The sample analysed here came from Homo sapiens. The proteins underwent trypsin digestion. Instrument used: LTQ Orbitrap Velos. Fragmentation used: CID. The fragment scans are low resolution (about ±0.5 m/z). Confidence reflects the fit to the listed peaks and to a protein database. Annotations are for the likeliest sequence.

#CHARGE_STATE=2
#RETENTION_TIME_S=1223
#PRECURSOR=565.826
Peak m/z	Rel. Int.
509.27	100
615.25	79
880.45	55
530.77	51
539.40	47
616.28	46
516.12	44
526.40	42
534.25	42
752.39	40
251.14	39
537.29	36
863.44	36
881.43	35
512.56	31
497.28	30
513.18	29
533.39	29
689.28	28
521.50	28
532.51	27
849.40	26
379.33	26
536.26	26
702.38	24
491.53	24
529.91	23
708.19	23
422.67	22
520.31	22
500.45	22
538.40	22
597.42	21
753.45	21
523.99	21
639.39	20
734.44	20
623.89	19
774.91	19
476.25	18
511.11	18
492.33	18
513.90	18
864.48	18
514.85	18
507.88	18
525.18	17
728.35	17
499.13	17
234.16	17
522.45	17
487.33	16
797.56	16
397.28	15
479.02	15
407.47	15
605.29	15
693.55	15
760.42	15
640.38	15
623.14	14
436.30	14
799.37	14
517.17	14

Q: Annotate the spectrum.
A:
y3	397.28
y4	526.40
y5	639.39
y6	752.39
y7	880.45
b2	251.14
b5	605.29
b6	734.44
y8 2+ or y4-NH3	509.27
y6 13C	753.45
y7 13C	881.43

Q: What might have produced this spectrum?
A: LHQLLENQK(+8.01)
Probability correct: 99%
Also possible: nothing close

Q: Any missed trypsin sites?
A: No.

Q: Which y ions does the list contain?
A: y3, y4, y5, y6 and y7.

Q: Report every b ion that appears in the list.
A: b2, b5 and b6.

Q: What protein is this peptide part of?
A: Uveal autoantigen with coiled-coil domains and ankyrin repeats (UACA, Q9BZF9), residues 1152 to 1160.